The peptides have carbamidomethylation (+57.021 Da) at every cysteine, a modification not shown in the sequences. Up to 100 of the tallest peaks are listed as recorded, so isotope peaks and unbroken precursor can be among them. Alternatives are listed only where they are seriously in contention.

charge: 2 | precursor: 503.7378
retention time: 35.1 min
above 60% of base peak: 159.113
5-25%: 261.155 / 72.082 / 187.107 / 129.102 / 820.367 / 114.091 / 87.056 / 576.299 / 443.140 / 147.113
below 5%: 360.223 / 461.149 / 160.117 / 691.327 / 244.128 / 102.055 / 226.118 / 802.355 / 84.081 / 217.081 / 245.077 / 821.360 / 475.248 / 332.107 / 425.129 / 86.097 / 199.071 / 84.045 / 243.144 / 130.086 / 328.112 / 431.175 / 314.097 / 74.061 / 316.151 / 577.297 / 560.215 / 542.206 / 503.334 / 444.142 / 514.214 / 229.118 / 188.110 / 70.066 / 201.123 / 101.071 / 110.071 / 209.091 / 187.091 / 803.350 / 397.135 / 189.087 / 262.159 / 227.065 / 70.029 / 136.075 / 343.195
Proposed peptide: SVEDTDVNK, probability 99%
Theoretical neutral mass: 1005.4615 Da; Share of listed intensity explained: 87%; Bond coverage: 7 of 8; Residues the ladder does not order: S1-V2
Peak labels: 147.113 y1, 261.155 y2, 360.223 y3, 475.248 y4, 576.299 y5, 691.327 y6, 820.367 y7, 187.107 b2, 316.151 b3, 431.175 b4, 129.102 y1-H2O, 130.086 y1-NH3, 243.144 y2-H2O, 244.128 y2-NH3, 343.195 y3-NH3, 802.355 y7-H2O, 514.214 b5-H2O, 159.113 a2, 189.087 DT-CO internal, 199.071 DT-H2O internal, 201.123 VE-CO internal, 217.081 DT internal, 227.065 ED-H2O internal, 229.118 VE internal, 245.077 ED internal, 314.097 DTD-H2O internal, 332.107 DTD internal, 461.149 EDTD internal, 72.082 Imm-V, 74.061 Imm-T, 84.045 Imm-E-H2O, 84.081 Imm-K-NH3, 87.056 Imm-N, 102.055 Imm-E, 160.117 a2 isotope, 188.110 b2 isotope, 262.159 y2 isotope

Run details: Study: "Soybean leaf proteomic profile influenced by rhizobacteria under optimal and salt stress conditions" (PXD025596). The sample under study is from Glycine max. Recorded for this sample: material: leaf; setting: growth chamber, vermiculite; time: 28 days after planting. Proteolysis: trypsin. Tandem mass spectra were obtained on Q Exactive HF.